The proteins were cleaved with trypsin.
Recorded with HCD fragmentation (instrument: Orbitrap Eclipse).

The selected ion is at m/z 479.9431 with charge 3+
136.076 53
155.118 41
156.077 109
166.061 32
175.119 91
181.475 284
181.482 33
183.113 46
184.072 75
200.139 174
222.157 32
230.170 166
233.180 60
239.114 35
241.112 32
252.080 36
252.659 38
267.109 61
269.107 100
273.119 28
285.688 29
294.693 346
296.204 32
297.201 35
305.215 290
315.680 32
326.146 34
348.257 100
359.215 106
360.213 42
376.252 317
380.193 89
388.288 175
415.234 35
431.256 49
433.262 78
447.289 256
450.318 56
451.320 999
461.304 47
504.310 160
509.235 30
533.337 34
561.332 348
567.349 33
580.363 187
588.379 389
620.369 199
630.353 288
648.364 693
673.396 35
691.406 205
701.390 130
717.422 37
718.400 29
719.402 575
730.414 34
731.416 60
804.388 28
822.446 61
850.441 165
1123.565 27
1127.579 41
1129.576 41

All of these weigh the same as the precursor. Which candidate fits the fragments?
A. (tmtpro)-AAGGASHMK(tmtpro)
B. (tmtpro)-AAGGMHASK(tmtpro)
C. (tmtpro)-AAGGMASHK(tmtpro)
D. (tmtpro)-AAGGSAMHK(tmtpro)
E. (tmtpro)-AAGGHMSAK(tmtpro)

It's D: (tmtpro)-AAGGSAMHK(tmtpro). b and y ions matched to peaks: 7 for A, 5 for B, 8 for C, 11 for D and 5 for E.

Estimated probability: 99%
Fragment assignments:
mz,ion
451.320,y1
648.364,b5
719.402,b6
588.379,y2
561.332,b4
294.693,y2++
376.252,b1
305.215,tag ion
630.353,b5-H2O
447.289,b2
691.406,a6
620.369,a5
850.441,b7
504.310,b3
701.390,b6-H2O
269.107,int(MH)
348.257,a1
822.446,a7
360.213,y3++
533.337,a4
241.112,int(MH-CO)
273.119,int(AGGS)